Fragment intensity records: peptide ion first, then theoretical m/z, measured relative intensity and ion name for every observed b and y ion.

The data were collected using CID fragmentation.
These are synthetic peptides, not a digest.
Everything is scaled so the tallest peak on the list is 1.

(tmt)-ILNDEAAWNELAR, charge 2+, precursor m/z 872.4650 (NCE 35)
343.254 ... 0.290 (b1); 359.240 ... 0.090 (y3); 430.225 ... 0.020 (y7^2); 456.338 ... 0.200 (b2); 488.283 ... 0.030 (y4);
570.381 ... 0.140 (b3); 587.778 ... 0.020 (y10^2); 602.326 ... 0.080 (y5); 685.408 ... 1.000 (b4); 788.405 ... 0.150 (y6);
814.451 ... 0.310 (b5); 859.442 ... 0.130 (y7); 885.488 ... 0.170 (b6); 930.479 ... 0.330 (y8); 956.525 ... 0.430 (b7);
1059.522 ... 0.910 (y9); 1142.604 ... 0.140 (b8); 1174.549 ... 0.160 (y10); 1256.647 ... 0.070 (b9); 1288.592 ... 0.340 (y11);
1385.690 ... 0.160 (b10); 1401.676 ... 0.590 (y12); 1498.774 ... 0.060 (b11); 1569.811 ... 0.140 (b12)

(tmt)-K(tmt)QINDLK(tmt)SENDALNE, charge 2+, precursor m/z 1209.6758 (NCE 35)
587.428 ... 0.080 (b1); 715.487 ... 0.060 (b2); 764.495 ... 0.160 (b7^2); 808.011 ... 0.050 (b8^2); 828.571 ... 0.070 (b3);
872.532 ... 0.100 (b9^2); 916.465 ... 0.080 (y14^2); 929.554 ... 0.130 (b10^2); 942.614 ... 0.070 (b4); 987.067 ... 1.000 (b11^2);
1022.586 ... 0.290 (b12^2); 1057.641 ... 0.620 (b5); 1079.128 ... 0.210 (b13^2); 1136.149 ... 0.480 (b14^2); 1170.725 ... 0.060 (b6);
1248.627 ... 0.040 (y9); 1361.711 ... 0.320 (y10); 1476.738 ... 0.030 (y11); 1527.983 ... 0.050 (b7); 1590.781 ... 0.030 (y12);
1703.865 ... 0.020 (y13); 1744.057 ... 0.010 (b9); 1831.923 ... 0.010 (y14)

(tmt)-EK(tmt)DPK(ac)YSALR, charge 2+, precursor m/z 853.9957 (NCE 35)
359.213 ... 0.010 (b1); 549.832 ... 0.020 (b5^2); 609.336 ... 0.010 (y5); 631.363 ... 0.020 (b6^2); 674.879 ... 0.070 (b7^2);
710.398 ... 0.020 (b8^2); 716.471 ... 0.030 (b2); 766.940 ... 0.050 (b9^2); 831.498 ... 0.980 (b3); 876.494 ... 1.000 (y7);
991.521 ... 0.010 (y8); 1261.719 ... 0.010 (b6); 1348.751 ... 0.020 (b7); 1532.872 ... 0.020 (b9)

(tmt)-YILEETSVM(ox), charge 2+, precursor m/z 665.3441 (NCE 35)
265.122 ... 0.100 (y2); 352.154 ... 0.100 (y3); 453.201 ... 0.100 (y4); 582.244 ... 0.450 (y5); 619.402 ... 0.100 (b3);
748.444 ... 0.100 (b4); 877.487 ... 0.150 (b5); 937.455 ... 0.050 (y8); 978.535 ... 0.250 (b6); 1065.567 ... 0.250 (b7);
1164.635 ... 1.000 (b8)

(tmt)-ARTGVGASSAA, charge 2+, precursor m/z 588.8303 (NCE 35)
248.124 ... 0.040 (y3); 301.207 ... 0.040 (b1); 335.156 ... 0.030 (y4); 357.727 ... 0.010 (b5^2); 386.237 ... 0.020 (b6^2);
421.756 ... 0.060 (b7^2); 438.730 ... 0.030 (y10^2); 457.308 ... 0.170 (b2); 463.215 ... 0.040 (y6); 465.272 ... 0.310 (b8^2);
508.788 ... 0.990 (b9^2); 544.307 ... 1.000 (b10^2); 558.356 ... 0.240 (b3); 562.283 ... 0.110 (y7); 714.446 ... 0.060 (b5);
720.352 ... 0.010 (y9); 771.467 ... 0.070 (b6); 842.505 ... 0.050 (b7); 876.453 ... 0.050 (y10); 929.537 ... 0.130 (b8);
1016.569 ... 0.050 (b9)

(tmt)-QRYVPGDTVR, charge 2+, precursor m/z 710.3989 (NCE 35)
358.229 ... 0.067 (b1); 375.235 ... 0.800 (y3); 453.738 ... 0.022 (y8^2); 490.262 ... 0.067 (y4); 514.330 ... 0.089 (b2);
523.285 ... 0.311 (b7^2); 531.788 ... 0.067 (y9^2); 573.809 ... 0.133 (b8^2); 623.343 ... 0.200 (b9^2); 644.336 ... 0.289 (y6);
677.393 ... 0.267 (b3); 743.405 ... 0.089 (y7); 776.462 ... 0.111 (b4); 906.468 ... 0.133 (y8); 930.536 ... 0.044 (b6);
1045.563 ... 1.000 (b7); 1146.610 ... 0.044 (b8); 1245.679 ... 0.200 (b9)

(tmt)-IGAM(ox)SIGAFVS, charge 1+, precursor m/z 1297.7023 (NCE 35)
400.276 ... 0.030 (b2); 471.313 ... 0.070 (b3); 618.348 ... 0.060 (b4); 705.380 ... 0.110 (b5); 818.464 ... 0.260 (b6);
875.486 ... 0.130 (b7); 946.523 ... 0.360 (b8); 955.455 ... 0.010 (y10); 1093.591 ... 0.650 (b9); 1192.660 ... 1.000 (b10)

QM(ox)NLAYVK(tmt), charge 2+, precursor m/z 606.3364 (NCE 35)
376.276 ... 0.180 (y1); 475.344 ... 0.150 (y2); 503.228 ... 0.040 (b4); 542.307 ... 0.090 (y7^2); 574.265 ... 1.000 (b5);
638.407 ... 0.190 (y3); 709.445 ... 0.130 (y4); 737.329 ... 0.020 (b6); 822.529 ... 0.020 (y5); 836.397 ... 0.030 (b7);
936.572 ... 0.020 (y6)

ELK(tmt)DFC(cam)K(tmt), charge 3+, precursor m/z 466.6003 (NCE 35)
243.134 ... 0.020 (b2); 268.657 ... 0.220 (y2^2); 342.191 ... 0.270 (y3^2); 358.213 ... 0.040 (b4^2); 376.276 ... 0.550 (y1);
399.704 ... 0.090 (y4^2); 431.747 ... 0.440 (b5^2); 511.763 ... 0.090 (b6^2); 536.306 ... 1.000 (y2); 578.333 ... 0.210 (y5^2);
600.392 ... 0.070 (b3); 683.375 ... 0.040 (y3); 715.419 ... 0.060 (b4); 798.402 ... 0.020 (y4); 862.487 ... 0.020 (b5)

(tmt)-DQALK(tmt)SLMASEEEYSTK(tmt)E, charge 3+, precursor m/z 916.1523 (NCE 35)
345.197 ... 0.260 (b1); 347.203 ... 0.010 (y4^2); 428.734 ... 0.010 (y5^2); 473.256 ... 0.080 (b2); 493.256 ... 0.040 (y6^2);
505.318 ... 0.090 (y2); 507.821 ... 0.100 (b5^2); 544.293 ... 0.090 (b3); 551.337 ... 0.240 (b6^2); 557.777 ... 0.020 (y7^2);
606.366 ... 0.130 (y3); 607.879 ... 0.260 (b7^2); 622.298 ... 0.020 (y8^2); 657.377 ... 0.120 (b4); 665.814 ... 0.050 (y9^2);
673.399 ... 0.540 (b8^2); 693.398 ... 0.340 (y4); 701.333 ... 0.040 (y10^2); 708.918 ... 0.470 (b9^2); 752.434 ... 0.350 (b10^2);
766.853 ... 0.040 (y11^2); 816.955 ... 0.370 (b11^2); 823.395 ... 0.080 (y12^2); 856.461 ... 0.400 (y5); 866.911 ... 1.000 (y13^2);
881.477 ... 0.560 (b12^2); 945.998 ... 0.390 (b13^2); 985.504 ... 0.260 (y6); 1014.635 ... 0.080 (b5); 1027.529 ... 0.370 (b14^2);
1045.540 ... 0.100 (y14^2); 1071.045 ... 0.210 (b15^2); 1101.667 ... 0.050 (b6); 1102.082 ... 0.080 (y15^2); 1114.547 ... 0.230 (y7);
1121.569 ... 0.050 (b16^2); 1137.601 ... 0.120 (y16^2); 1201.630 ... 0.190 (y17^2); 1214.751 ... 0.050 (b7); 1243.589 ... 0.110 (y8);
1300.198 ... 0.020 (b17^2); 1330.621 ... 0.210 (y9); 1345.791 ... 0.030 (b8); 1401.658 ... 0.140 (y10); 1416.828 ... 0.030 (b9);
1503.860 ... 0.020 (b10); 1532.699 ... 0.100 (y11); 1632.903 ... 0.010 (b11); 1645.783 ... 0.010 (y12); 1732.815 ... 0.050 (y13)